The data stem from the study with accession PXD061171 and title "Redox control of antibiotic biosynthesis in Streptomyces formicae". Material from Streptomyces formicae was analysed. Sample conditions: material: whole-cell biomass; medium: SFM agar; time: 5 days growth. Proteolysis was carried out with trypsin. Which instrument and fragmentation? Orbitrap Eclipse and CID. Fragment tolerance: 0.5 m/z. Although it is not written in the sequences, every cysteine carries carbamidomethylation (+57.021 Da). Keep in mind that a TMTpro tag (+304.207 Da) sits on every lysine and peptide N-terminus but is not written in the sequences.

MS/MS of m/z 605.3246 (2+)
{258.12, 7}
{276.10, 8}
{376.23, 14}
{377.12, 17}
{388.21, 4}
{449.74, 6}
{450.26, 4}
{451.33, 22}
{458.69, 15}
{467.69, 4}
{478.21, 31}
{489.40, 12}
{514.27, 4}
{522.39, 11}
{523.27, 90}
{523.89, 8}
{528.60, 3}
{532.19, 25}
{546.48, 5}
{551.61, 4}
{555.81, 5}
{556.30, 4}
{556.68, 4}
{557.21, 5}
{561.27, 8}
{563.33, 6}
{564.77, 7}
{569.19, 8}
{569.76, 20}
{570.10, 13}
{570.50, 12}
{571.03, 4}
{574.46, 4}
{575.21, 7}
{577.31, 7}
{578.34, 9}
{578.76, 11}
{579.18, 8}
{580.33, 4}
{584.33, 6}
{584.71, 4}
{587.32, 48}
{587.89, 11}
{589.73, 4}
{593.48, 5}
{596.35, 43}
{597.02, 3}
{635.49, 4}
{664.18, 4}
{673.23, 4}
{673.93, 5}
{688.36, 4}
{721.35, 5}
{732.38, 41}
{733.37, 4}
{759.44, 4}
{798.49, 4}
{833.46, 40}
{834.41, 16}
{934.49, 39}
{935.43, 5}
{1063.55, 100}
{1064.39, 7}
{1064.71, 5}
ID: ALGWTTEQ (99%)
Mods: only the fixed ones; Elemental formula: C48[13C]7H85N11[15N]2O17; Calculated monoisotopic mass: 1208.6362 Da; Mass error: -1.3 ppm; Share of listed intensity explained: 46%; Protein: DNA-directed RNA polymerase subunit beta (rpoB, A0A291QE99); Location: 228-235; Taxon: Streptomyces formicae; Observed mass: 1208.635 Da; Stretches of unproven order: none
Annotated peaks: 276.10: y2; 377.12: y3; 478.21: y4; 664.18: y5; 721.35: y6; 834.41: y7; 376.23: b1; 489.40: b2; 546.48: b3; 732.38: b4; 833.46: b5; 934.49: b6; 1063.55: b7; 258.12: y2-H2O; 596.35: p-H2O++; 733.37: b4 M+1; 935.43: b6 M+1; 1064.39: b7 M+1